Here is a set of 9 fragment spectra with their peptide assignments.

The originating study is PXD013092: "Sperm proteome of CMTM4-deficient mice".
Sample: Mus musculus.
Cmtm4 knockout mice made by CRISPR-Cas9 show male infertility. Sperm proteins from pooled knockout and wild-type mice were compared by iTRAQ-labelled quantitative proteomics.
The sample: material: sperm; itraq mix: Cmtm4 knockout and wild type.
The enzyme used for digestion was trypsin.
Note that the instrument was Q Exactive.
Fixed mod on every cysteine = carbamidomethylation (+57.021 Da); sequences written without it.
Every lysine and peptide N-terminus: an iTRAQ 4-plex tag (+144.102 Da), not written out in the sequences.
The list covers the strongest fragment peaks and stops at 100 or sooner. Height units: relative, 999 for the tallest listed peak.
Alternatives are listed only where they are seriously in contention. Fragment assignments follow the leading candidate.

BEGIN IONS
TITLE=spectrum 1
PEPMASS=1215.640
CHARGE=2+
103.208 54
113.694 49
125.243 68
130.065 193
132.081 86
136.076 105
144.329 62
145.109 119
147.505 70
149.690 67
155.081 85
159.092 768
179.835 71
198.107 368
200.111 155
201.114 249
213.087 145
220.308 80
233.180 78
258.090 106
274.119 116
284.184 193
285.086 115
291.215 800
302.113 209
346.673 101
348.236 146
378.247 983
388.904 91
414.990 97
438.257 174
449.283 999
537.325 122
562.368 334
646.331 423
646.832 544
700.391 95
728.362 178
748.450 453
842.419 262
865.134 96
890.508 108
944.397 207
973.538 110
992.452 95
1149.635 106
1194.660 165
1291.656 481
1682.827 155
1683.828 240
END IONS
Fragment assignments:
- y1 +K, 291.215
- y2 +S, 378.247
- y3 +A, 449.283
- y4 +I, 562.368
- y5 +W, 748.450
- b10, 1291.656
- b10++, 646.331
- b13 +YLD, 1682.827
- b3-NH3, 438.257
- b4-NH3, 537.325
- b5-NH3, 700.391
- int(PG), 155.081
- int(WD-CO), 274.119
- int(WD), 302.113
- imm. Y, 136.076
- imm. W, 159.092
- cleaved tag, 145.109
- b10++ 13C, 646.832
- b13 13C, 1683.828
Peptide call: RPGVYTATWDYLDWIASK
How sure: fairly confident, 90%
Mods: only the fixed ones
Calculated monoisotopic mass: 2429.2623 Da
Intensity explained: 64%
Organism: Mus musculus

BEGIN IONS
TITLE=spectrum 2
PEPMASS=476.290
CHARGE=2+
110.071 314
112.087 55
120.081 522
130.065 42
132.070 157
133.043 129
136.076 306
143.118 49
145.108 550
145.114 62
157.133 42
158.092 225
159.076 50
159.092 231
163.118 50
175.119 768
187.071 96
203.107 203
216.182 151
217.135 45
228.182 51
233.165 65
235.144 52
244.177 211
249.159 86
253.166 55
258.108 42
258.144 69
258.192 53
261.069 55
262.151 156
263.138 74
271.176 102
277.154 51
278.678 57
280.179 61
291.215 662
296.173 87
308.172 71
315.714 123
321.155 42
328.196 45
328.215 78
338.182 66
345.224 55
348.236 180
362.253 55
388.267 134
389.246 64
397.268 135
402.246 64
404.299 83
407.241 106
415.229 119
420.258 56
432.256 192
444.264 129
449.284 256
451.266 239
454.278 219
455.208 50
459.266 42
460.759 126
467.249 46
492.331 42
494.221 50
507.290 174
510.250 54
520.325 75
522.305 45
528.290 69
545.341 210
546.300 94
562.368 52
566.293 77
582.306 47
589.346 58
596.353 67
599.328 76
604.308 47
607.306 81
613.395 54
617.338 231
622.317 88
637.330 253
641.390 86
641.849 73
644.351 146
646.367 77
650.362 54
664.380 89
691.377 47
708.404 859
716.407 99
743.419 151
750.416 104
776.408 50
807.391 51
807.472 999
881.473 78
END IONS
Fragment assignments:
- y1 +R, 175.119
- y3 +GL, 345.224
- y4 +S, 432.256
- y5 +L, 545.341
- y6 +Y, 708.404
- b1 +V, 244.177
- b2 +Y, 407.241
- b3 +L, 520.325
- b5 +SG, 664.380
- y1-NH3, 158.092
- y2-NH3, 271.176
- y3-NH3, 328.196
- y4-NH3, 415.229
- y6-NH3, 691.377
- b4-H2O, 589.346
- b5-H2O, 646.367
- a1, 216.182
- a3, 492.331
- int(LSG), 258.144
- imm. R-NH3, 112.087
- imm. Y, 136.076
- cleaved tag, 145.108
Peptide call: VYLSGLR
How sure: confident, 99%
Mods: only the fixed ones
Calculated monoisotopic mass: 950.5671 Da
Intensity explained: 32%
Organism: Mus musculus

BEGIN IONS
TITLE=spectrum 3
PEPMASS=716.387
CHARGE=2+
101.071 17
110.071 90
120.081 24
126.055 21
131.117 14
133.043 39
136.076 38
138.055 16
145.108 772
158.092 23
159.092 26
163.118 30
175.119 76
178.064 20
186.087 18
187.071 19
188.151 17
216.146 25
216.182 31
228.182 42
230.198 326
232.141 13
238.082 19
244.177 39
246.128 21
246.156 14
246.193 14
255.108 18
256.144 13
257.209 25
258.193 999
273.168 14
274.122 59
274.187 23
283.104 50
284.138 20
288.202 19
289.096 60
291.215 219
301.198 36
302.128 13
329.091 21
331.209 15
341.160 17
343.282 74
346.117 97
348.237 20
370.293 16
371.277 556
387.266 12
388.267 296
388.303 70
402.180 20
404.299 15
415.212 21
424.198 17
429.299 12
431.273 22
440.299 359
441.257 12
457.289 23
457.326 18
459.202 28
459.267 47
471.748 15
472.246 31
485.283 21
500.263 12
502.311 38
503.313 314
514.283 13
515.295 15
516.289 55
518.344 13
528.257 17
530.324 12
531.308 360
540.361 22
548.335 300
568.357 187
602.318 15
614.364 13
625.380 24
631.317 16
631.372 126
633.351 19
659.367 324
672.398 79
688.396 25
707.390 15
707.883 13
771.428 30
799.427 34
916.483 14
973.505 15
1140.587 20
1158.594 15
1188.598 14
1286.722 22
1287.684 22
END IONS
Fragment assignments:
- y1 +K, 291.215
- y2 +P, 388.267
- y3 +N, 502.311
- y4 +M, 633.351
- y6 +PW, 916.483
- y7 +G, 973.505
- y9 +SQ, 1188.598
- b1 +V, 244.177
- b2 +S, 331.209
- b3 +Q, 459.267
- b4 +G, 516.289
- b6 +PW, 799.427
- y1-NH3, 274.187
- y3-NH3, 485.283
- b3-H2O, 441.257
- a1, 216.182
- a3, 431.273
- a6, 771.428
- imm. Q, 101.071
- imm. W, 159.092
- cleaved tag, 145.108
Peptide call: VSQGPWMNPK
How sure: fairly confident, 90%
Mods: only the fixed ones
Calculated monoisotopic mass: 1430.7584 Da
Intensity explained: 24%
Organism: Mus musculus

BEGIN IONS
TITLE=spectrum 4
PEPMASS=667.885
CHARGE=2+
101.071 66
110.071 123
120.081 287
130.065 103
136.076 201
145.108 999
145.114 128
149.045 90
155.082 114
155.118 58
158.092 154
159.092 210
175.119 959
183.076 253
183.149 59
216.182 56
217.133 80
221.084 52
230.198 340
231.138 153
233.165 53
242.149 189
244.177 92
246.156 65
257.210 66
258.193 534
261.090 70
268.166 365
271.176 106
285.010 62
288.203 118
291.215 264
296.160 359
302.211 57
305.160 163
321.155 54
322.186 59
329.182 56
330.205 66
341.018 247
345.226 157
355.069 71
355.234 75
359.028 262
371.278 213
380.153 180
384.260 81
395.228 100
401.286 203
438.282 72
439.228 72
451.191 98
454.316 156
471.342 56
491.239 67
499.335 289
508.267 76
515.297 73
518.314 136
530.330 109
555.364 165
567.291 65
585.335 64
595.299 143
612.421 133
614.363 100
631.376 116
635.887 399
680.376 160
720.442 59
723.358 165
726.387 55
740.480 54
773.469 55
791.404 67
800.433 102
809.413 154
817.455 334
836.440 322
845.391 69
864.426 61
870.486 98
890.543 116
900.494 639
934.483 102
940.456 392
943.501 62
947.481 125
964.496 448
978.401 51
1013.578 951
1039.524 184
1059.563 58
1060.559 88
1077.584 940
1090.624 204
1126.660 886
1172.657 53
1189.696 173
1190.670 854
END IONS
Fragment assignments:
- y1 +R, 175.119
- y2 +F, 322.186
- y3 +W, 508.267
- y4 +S, 595.299
- y5 +Q, 723.358
- y6 +L, 836.440
- y7 +Q, 964.496
- y8 +L, 1077.584
- b1 +I, 258.193
- b2 +L, 371.278
- b3 +Q, 499.335
- b4 +L, 612.421
- b5 +Q, 740.480
- y1-NH3, 158.092
- y2-NH3, 305.160
- y3-NH3, 491.239
- y7-NH3, 947.481
- y8-H2O, 1059.563
- y8-NH3, 1060.559
- a1, 230.198
- a3, 471.342
- int(LQS), 329.182
- int(LQL), 355.234
- imm. Q, 101.071
- imm. F, 120.081
- imm. W, 159.092
- cleaved tag, 145.108
Peptide call: ILQLQSWFR
How sure: confident, 99%
Mods: only the fixed ones
Calculated monoisotopic mass: 1333.7628 Da
Intensity explained: 37%
Organism: Mus musculus

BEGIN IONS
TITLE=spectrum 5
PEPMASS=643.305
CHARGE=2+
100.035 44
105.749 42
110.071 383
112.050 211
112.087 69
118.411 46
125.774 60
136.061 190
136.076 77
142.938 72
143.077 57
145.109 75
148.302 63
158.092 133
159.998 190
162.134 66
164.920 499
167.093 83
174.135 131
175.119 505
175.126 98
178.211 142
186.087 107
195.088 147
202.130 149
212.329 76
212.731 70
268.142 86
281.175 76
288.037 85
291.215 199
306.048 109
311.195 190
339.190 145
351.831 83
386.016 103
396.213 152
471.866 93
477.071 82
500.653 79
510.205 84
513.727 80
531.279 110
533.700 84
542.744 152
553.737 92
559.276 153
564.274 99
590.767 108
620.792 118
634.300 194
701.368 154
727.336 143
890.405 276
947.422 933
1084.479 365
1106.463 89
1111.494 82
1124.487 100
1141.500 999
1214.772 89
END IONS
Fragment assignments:
- y1 +R, 175.119
- y5, 564.274
- y6 +Y, 727.336
- y7 +Y, 890.405
- y8 +G, 947.422
- y9 +H, 1084.479
- y9++, 542.744
- b1 +G, 202.130
- b2 +H, 339.190
- b3 +G, 396.213
- b4 +Y, 559.276
- b9, 1111.494
- y1-NH3, 158.092
- a1, 174.135
- a2, 311.195
- a4, 531.279
- p-H2O++, 634.300
- int(HG-CO), 167.093
- int(HG), 195.088
- imm. H, 110.071
- imm. R-NH3, 112.087
- imm. Y, 136.076
- cleaved tag, 145.109
Peptide call: GHGYYSSSQR
How sure: confident, 99%
Mods: only the fixed ones
Calculated monoisotopic mass: 1284.5969 Da
Intensity explained: 49%
Organism: Mus musculus

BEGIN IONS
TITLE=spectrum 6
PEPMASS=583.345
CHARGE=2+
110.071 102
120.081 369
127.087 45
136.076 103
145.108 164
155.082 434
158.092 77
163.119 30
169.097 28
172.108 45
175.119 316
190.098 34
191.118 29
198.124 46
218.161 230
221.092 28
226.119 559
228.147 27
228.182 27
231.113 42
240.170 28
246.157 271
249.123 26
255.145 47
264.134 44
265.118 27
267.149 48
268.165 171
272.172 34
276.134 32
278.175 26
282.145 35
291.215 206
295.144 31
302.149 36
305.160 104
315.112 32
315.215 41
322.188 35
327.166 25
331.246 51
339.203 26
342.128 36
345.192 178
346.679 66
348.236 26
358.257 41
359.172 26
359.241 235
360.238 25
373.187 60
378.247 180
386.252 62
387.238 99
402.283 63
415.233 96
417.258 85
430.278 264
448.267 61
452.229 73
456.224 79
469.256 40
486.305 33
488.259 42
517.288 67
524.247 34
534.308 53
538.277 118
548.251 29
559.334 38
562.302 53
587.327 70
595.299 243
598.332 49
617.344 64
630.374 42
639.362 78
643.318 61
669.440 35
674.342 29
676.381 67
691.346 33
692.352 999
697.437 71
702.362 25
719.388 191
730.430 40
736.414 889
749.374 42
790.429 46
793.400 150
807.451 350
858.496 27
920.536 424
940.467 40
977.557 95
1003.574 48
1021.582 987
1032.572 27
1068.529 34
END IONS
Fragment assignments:
- y1 +R, 175.119
- y2 +F, 322.188
- y3 +F, 469.256
- y5 +GL, 639.362
- y6 +P, 736.414
- y7 +A, 807.451
- y8 +L, 920.536
- b1 +T, 246.157
- b2 +L, 359.241
- b3 +A, 430.278
- b6 +PGL, 697.437
- y1-NH3, 158.092
- y2-NH3, 305.160
- y3-NH3, 452.229
- y6-NH3, 719.388
- y7-NH3, 790.429
- a1, 218.161
- a2, 331.246
- a3, 402.283
- a6, 669.440
- int(APG), 226.119
- int(PGL), 268.165
- int(LAPG), 339.203
- int(PGLF), 415.233
- int(PGLFF), 562.302
- imm. F, 120.081
- cleaved tag, 145.108
Peptide call: TLAPGLFFR
How sure: confident, 99%
Mods: only the fixed ones
Calculated monoisotopic mass: 1164.6777 Da
Intensity explained: 45%
Organism: Mus musculus

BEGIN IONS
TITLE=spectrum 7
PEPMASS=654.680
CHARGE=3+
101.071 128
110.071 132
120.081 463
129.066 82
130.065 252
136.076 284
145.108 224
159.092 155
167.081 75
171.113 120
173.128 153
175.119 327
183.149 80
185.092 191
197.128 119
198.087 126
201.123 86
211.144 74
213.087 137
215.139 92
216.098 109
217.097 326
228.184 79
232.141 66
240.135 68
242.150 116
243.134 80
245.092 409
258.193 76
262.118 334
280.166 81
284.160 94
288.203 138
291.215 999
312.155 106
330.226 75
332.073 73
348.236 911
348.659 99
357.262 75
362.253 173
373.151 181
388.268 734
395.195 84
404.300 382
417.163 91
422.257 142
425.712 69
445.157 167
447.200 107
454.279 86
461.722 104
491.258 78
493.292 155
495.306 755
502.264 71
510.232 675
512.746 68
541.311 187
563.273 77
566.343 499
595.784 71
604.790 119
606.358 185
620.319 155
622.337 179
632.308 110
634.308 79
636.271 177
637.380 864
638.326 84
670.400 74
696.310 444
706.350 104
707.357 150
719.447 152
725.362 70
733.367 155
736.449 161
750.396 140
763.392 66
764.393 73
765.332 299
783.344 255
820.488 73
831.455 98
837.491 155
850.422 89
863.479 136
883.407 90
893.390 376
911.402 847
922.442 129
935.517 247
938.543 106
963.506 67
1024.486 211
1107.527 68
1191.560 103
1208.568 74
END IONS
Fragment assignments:
- y1 +K, 291.215
- y2 +G, 348.236
- y3 +F, 495.306
- y4 +A, 566.343
- y5 +A, 637.380
- y6 +V, 736.449
- y7 +T, 837.491
- y8 +T, 938.543
- b1 +S, 232.141
- b3 +YD, 510.232
- b4 +W, 696.310
- b5 +S, 783.344
- b6 +Q, 911.402
- b7 +I, 1024.486
- y2-H2O, 330.226
- b5-H2O, 765.332
- b6-H2O, 893.390
- b8-H2O, 1107.527
- b9-H2O, 1208.568
- a6, 883.407
- int(VA), 171.113
- int(TV-CO), 173.128
- int(IT-H2O), 197.128
- int(SQ-H2O), 198.087
- int(TV), 201.123
- int(IT), 215.139
- int(SQ), 216.098
- int(QI), 242.150
- imm. Q, 101.071
- imm. F, 120.081
- imm. Y, 136.076
- imm. W, 159.092
- cleaved tag, 145.108
Peptide call: SYDWSQITTVAAFGK
How sure: confident, 99%
Mods: only the fixed ones
Calculated monoisotopic mass: 1961.0138 Da
Intensity explained: 52%
Organism: Mus musculus

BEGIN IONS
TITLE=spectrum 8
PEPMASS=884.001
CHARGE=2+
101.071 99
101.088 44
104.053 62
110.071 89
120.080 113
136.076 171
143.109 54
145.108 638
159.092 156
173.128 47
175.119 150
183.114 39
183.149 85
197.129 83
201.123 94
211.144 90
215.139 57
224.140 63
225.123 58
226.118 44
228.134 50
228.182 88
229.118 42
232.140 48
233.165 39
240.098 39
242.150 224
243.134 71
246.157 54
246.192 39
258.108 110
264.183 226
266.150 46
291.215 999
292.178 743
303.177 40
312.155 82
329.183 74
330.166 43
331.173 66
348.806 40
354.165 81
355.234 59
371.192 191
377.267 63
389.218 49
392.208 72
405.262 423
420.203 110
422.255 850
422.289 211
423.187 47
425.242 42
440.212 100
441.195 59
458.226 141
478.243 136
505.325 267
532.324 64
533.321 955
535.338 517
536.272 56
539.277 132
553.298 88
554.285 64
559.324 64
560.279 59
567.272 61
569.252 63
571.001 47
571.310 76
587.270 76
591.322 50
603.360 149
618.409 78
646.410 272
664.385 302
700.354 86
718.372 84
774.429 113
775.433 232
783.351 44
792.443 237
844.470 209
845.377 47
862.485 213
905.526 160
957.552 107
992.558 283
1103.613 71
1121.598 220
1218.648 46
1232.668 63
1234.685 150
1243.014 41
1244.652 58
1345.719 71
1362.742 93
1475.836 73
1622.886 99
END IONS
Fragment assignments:
- y1 +K, 291.215
- y2 +M, 422.255
- y3 +L, 535.338
- y4 +E, 664.385
- y5 +Q, 792.443
- y6 +L, 905.526
- y7 +S, 992.558
- y8 +E, 1121.598
- y9 +L, 1234.685
- y10 +Q, 1362.742
- y11 +L, 1475.836
- b1 +F, 292.178
- b2 +L, 405.262
- b3 +Q, 533.321
- b4 +L, 646.410
- b6 +ES, 862.485
- b8 +LQ, 1103.613
- b9 +E, 1232.668
- y5-H2O, 774.429
- y10-NH3, 1345.719
- b6-H2O, 844.470
- b7-H2O, 957.552
- a1, 264.183
- a2, 377.267
- a3, 505.325
- a4, 618.409
- int(SL-CO), 173.128
- int(SL-H2O), 183.114
- int(SL), 201.123
- int(LE-CO), 215.139
- int(LE-H2O), 225.123
- int(QE-H2O), 240.098
- int(LQ), 242.150
- int(LE), 243.134
- int(QE), 258.108
- int(LES-H2O), 312.155
- int(SLQ), 329.183
- int(LES), 330.166
- int(LQL), 355.234
- int(QLE), 371.192
- int(QLES), 458.226
- imm. Q, 101.071
- imm. M, 104.053
- imm. F, 120.080
- cleaved tag, 145.108
Peptide call: FLQLESLQELMK
How sure: confident, 99%
Mods: only the fixed ones
Calculated monoisotopic mass: 1765.9892 Da
Intensity explained: 70%
Organism: Mus musculus

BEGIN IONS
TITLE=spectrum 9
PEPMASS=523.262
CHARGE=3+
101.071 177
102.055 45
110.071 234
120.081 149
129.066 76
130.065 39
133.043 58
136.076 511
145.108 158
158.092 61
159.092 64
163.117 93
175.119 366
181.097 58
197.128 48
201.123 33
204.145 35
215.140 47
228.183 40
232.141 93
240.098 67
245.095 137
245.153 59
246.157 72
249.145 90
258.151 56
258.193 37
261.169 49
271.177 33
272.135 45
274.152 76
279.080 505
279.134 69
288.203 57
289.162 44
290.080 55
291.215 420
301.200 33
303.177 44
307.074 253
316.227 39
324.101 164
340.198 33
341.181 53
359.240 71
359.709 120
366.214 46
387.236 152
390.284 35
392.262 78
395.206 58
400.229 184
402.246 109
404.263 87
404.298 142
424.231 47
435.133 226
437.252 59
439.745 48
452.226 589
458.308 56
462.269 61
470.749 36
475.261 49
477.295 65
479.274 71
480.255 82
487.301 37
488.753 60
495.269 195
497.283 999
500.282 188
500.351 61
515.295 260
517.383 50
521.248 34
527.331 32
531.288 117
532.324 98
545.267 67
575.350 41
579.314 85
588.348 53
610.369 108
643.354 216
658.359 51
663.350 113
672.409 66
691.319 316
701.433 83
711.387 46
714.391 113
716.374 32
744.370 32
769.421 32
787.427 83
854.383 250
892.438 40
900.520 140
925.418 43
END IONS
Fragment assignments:
- y1 +R, 175.119
- y2 +N, 289.162
- y3 +L, 402.246
- y4 +E, 531.288
- y5 +C, 691.319
- y6 +Y, 854.383
- y7 +A, 925.418
- b1 +E, 274.152
- b2 +L, 387.236
- b3 +Q, 515.295
- b4 +Q, 643.354
- b5 +A, 714.391
- y1-NH3, 158.092
- y2-NH3, 272.135
- b3-H2O, 497.283
- a1, 246.157
- a2, 359.240
- a3, 487.301
- imm. Q, 101.071
- imm. E, 102.055
- imm. C(cam), 133.043
- imm. Y, 136.076
- cleaved tag, 145.108
Peptide call: ELQQAYCELNR
How sure: confident, 99%
Mods: only the fixed ones
Calculated monoisotopic mass: 1566.7582 Da
Intensity explained: 37%
Organism: Mus musculus